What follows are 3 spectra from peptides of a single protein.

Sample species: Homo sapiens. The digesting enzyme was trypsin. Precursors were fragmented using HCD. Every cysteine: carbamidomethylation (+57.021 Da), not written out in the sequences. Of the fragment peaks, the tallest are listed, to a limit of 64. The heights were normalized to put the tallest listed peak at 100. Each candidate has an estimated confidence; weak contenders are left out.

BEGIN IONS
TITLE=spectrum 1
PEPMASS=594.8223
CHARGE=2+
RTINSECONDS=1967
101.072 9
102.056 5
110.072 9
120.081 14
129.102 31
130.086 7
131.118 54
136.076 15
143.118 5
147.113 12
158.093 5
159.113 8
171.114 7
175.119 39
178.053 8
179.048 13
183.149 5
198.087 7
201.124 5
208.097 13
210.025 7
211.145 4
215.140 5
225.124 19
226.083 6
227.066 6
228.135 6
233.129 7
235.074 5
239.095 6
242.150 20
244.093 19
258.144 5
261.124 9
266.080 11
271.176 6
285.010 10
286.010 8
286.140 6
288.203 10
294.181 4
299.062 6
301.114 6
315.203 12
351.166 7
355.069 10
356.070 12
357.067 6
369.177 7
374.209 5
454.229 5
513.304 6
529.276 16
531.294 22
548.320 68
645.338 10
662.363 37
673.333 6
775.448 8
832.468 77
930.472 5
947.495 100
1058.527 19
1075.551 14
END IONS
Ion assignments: 101.072 (Q immonium), 136.076 (Y immonium), 143.118 (GL-CO internal), 158.093 (y1-NH3), 171.114 (GL internal), 175.119 (y1), 225.124 (b2-NH3), 228.135 (LN internal), 233.129 (PY-CO internal), 242.150 (b2), 244.093 (QD internal), 261.124 (PY internal), 271.176 (y2-NH3), 286.140 (DGL internal), 288.203 (y2), 301.114 (QDG internal), 374.209 (PYL internal), 529.276 (y9-H2O^2+), 531.294 (y4-NH3), 548.320 (y4), 645.338 (y5-NH3), 662.363 (y5), 775.448 (y6), 832.468 (y7), 930.472 (y8-NH3), 947.495 (y8), 1058.527 (y9-NH3), 1075.551 (y9)
Peptide call: IQDGLNPYLR
Certainty: very high

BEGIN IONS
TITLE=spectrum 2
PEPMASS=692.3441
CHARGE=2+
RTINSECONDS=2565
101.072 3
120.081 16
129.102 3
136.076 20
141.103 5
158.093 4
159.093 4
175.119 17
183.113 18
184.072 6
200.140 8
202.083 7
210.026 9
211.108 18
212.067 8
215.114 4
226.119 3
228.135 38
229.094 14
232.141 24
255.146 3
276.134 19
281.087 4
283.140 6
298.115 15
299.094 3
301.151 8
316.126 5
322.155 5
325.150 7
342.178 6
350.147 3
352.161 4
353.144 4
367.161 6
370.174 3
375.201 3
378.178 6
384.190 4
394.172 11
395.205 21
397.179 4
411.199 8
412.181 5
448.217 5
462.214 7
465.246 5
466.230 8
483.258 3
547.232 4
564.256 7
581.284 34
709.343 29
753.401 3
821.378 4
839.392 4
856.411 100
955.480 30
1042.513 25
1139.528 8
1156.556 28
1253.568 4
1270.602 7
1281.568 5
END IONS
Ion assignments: 101.072 (Q immonium), 120.081 (F immonium), 136.076 (Y immonium), 158.093 (y1-NH3), 159.093 (W immonium), 175.119 (y1), 184.072 (NS-H2O internal), 200.140 (a2), 202.083 (NS internal), 211.108 (b2-NH3), 215.114 (y2-NH3), 228.135 (b2), 229.094 (NN internal), 232.141 (y2), 276.134 (FQ internal), 283.140 (NSV-H2O internal), 298.115 (NNS-H2O internal), 301.151 (NSV internal), 316.126 (NNS internal), 325.150 (b3-NH3), 342.178 (b3), 375.201 (VFQ internal), 378.178 (y3-NH3), 395.205 (y3), 411.199 (b4-H2O), 412.181 (b4-NH3), 448.217 (NSVF internal), 462.214 (FQW internal), 564.256 (y4-NH3), 581.284 (y4), 709.343 (y5), 839.392 (y6-NH3), 856.411 (y6), 955.480 (y7), 1042.513 (y8), 1139.528 (y9-NH3), 1156.556 (y9), 1253.568 (y10-NH3), 1270.602 (y10)
Peptide call: LNNSVFQWYGR
Certainty: very high

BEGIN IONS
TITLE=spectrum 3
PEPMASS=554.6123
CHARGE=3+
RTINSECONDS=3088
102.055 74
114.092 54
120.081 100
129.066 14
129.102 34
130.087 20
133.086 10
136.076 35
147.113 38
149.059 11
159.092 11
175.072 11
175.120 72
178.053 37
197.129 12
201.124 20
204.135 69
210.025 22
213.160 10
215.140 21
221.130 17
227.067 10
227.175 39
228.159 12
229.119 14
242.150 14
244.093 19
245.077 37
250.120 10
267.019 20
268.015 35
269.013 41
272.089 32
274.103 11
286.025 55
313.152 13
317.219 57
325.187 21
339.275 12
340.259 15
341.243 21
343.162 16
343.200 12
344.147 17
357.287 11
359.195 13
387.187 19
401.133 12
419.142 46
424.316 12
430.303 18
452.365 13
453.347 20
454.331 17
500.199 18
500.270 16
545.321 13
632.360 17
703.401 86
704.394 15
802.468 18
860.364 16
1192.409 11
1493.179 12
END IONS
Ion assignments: 102.055 (E immonium), 129.102 (y1-H2O), 130.087 (y1-NH3), 147.113 (y1), 175.072 (b2), 204.135 (y2), 272.089 (b3-H2O), 274.103 (ASD internal), 317.219 (y3), 343.162 (VNE internal), 343.200 (y7-H2O^2+), 344.147 (DEV internal), 387.187 (EVAS internal), 401.133 (b4-H2O), 419.142 (b4), 430.303 (y4), 500.199 (b5-H2O), 632.360 (y6), 703.401 (y7), 802.468 (y8), 860.364 (b8)
Peptide call: SSDEVVNEVASDILGK
Certainty: very high

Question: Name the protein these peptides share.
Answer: Dynein axonemal heavy chain 7 (DNAH7, Q8WXX0).